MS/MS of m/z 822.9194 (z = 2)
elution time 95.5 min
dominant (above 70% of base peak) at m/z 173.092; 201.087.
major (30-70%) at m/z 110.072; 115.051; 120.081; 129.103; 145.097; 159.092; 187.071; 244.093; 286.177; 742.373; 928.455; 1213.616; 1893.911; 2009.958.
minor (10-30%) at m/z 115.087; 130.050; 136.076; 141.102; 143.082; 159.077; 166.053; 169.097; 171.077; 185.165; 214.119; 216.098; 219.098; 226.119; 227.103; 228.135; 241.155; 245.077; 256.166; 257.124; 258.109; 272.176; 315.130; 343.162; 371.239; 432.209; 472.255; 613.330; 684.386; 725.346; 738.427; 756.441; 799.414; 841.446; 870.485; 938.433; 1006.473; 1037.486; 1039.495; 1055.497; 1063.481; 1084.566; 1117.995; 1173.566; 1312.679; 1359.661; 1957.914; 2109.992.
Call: TALWGKVNVDEVGGEA, 99%
Mods: none
Monoisotopic mass: 1643.8155 Da
Protein: Hemoglobin subunit beta (HBB, P68871)
Protein's organism: Homo sapiens
Neutral mass: 1643.824 Da
Order not fixed by the main ion series: T1-A2, G5-V7, V9-E11, E15-A16
Ion assignments: a2 (145.097); immonium W (159.092); b2 (173.092); y2-H2O (201.087); int VGG (214.119); y2 (219.098); int GGE (244.093); y3-H2O (258.109); b3 (286.177); y4-H2O (315.130); int EVGG (343.162); y5 (432.209); b4 (472.255); b7-H2O (738.427); b7 (756.441); b8 (870.485); y12 (1173.566); b11 (1213.616); b12 (1312.679); y13 (1359.661)

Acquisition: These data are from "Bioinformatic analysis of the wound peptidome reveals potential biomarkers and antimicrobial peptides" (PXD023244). Sample from Homo sapiens. The sample: material: wound fluid; method: Q Exactive HF-X, label free, data-dependent acquisition. The peptides went into the measurement without being digested by a protease.